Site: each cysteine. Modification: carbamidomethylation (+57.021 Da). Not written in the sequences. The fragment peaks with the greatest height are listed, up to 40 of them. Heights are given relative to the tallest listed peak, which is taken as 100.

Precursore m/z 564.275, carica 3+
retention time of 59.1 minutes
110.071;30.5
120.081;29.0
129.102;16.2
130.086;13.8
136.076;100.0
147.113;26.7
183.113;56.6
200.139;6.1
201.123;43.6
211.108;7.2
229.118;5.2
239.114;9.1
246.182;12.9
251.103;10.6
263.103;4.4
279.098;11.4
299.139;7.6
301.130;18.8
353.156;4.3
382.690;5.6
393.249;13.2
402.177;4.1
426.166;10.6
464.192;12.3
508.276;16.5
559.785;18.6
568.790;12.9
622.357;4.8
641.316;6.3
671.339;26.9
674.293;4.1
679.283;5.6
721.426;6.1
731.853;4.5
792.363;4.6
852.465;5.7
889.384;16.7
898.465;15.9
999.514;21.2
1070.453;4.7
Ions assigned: 147.11 y1 | 246.18 y2 | 393.25 y3 | 508.28 y4 | 671.34 y5 | 898.47 y8 | 999.51 y9 | 568.79 y10²⁺ | 731.85 y12²⁺ | 229.12 b2 | 129.10 y1-H2O | 130.09 y1-NH3 | 559.79 y10-H2O²⁺ | 641.32 y11-H2O²⁺ | 211.11 b2-H2O | 674.29 b5-H2O | 889.38 b8-H2O | 201.12 a2 | 239.11 int(HT) | 251.10 int(YD-CO) | 263.10 int(DF) | 279.10 int(YD) | 301.13 int(YH) | 353.16 int(HTGG) | 402.18 int(YHT) | 426.17 int(YDF) | 464.19 int(YYH) | 110.07 Imm-H | 120.08 Imm-F | 136.08 Imm-Y
Putative peptide: EVYYHTGGIYDFVK (confident)
Mods: none
Formula: C81H111N17O23
Calculated monoisotopic mass: 1689.8039 Da
Neutral mass: 1689.803 Da

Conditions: Protein digestion was performed with trypsin. Instrument: Orbitrap Exploris 480 (fragmentation by HCD).